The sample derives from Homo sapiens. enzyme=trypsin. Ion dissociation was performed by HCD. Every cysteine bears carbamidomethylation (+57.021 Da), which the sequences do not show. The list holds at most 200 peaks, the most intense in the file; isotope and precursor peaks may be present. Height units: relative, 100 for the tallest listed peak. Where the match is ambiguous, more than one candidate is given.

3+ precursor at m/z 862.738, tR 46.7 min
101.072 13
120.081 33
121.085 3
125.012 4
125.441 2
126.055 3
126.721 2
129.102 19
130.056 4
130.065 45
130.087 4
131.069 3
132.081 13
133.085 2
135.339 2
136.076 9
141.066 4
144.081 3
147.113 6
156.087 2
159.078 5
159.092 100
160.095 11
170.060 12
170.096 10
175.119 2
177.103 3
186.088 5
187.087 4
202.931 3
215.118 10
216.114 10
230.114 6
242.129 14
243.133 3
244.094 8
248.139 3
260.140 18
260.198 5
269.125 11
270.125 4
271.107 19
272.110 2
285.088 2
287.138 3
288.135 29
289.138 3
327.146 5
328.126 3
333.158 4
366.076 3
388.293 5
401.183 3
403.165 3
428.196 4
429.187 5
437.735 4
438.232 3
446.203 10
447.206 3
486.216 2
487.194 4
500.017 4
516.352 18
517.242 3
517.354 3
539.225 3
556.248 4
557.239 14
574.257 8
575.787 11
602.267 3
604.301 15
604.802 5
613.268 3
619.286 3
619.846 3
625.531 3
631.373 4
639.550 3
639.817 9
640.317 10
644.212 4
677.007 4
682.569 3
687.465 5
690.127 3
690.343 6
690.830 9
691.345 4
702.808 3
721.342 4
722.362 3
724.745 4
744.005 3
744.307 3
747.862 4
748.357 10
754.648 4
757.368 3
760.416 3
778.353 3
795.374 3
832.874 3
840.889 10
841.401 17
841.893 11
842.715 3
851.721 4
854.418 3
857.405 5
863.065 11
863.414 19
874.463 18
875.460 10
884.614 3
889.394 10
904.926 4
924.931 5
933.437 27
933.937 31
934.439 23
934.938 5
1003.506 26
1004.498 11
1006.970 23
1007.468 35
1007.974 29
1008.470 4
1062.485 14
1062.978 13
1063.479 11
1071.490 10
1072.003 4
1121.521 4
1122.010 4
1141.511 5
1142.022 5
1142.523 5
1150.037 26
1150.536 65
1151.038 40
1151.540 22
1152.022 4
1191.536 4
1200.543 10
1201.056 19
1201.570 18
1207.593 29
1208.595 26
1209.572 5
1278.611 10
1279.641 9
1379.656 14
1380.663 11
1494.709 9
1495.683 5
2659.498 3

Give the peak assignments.
147.113 → y1
260.198 → y2
388.293 → y3
516.352 → y4
631.373 → y5
760.416 → y6
874.463 → y7
437.735 → y7²⁺
1003.506 → y8
575.787 → y9²⁺
1207.593 → y10
604.301 → y10²⁺
1278.611 → y11
639.817 → y11²⁺
690.343 → y12²⁺
1494.709 → y13
747.862 → y13²⁺
840.889 → y14²⁺
904.926 → y15²⁺
933.437 → y16²⁺
1006.970 → y17²⁺
1121.521 → y19²⁺
1150.037 → y20²⁺
1200.543 → y21²⁺
288.135 → b2
446.203 → b4
574.257 → b5
778.353 → b7
129.102 → y1-H2O
130.087 → y1-NH3
924.931 → y16-NH3²⁺
1062.485 → y18-NH3²⁺
1141.511 → y20-NH3²⁺
1191.536 → y21-H2O²⁺
270.125 → b2-H2O
327.146 → b3-H2O
428.196 → b4-H2O
556.248 → b5-H2O
557.239 → b5-NH3
889.394 → b8-NH3
260.140 → a2
186.088 → internal GQ
230.114 → internal TQ
244.094 → internal EN
333.158 → internal QFG
487.194 → internal GQWD
101.072 → Q immonium
120.081 → F immonium
159.092 → W immonium
121.085 → F immonium iso1
160.095 → W immonium iso1
289.138 → b2 iso1
438.232 → y7²⁺ iso1
447.206 → b4 iso1
517.354 → y4 iso1
604.802 → y10²⁺ iso1
640.317 → y11²⁺ iso1
875.460 → y7 iso1
933.937 → y16²⁺ iso1
934.439 → y16²⁺ iso2
934.938 → y16²⁺ iso3
1007.468 → y17²⁺ iso1
1007.974 → y17²⁺ iso2
1008.470 → y17²⁺ iso3
1062.978 → y18-NH3²⁺ iso1
1063.479 → y18-NH3²⁺ iso2
1142.022 → y20-NH3²⁺ iso1
1142.523 → y20-NH3²⁺ iso2
1150.536 → y20²⁺ iso1
1151.038 → y20²⁺ iso2
1151.540 → y20²⁺ iso3
1208.595 → y10 iso1

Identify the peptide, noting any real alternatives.
WTGTQFGQWDTAGFENEDQKLK
Confidence in the match: 99%
Other contenders: none

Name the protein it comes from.
Lysine-rich nucleolar protein 1 (KNOP1, Q1ED39), residues 354 to 375.

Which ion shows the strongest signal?
The ion at m/z 159.092 is W immonium, corresponding to the immonium ion of tryptophan.

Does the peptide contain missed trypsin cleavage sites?
1; cleavage was missed after K20.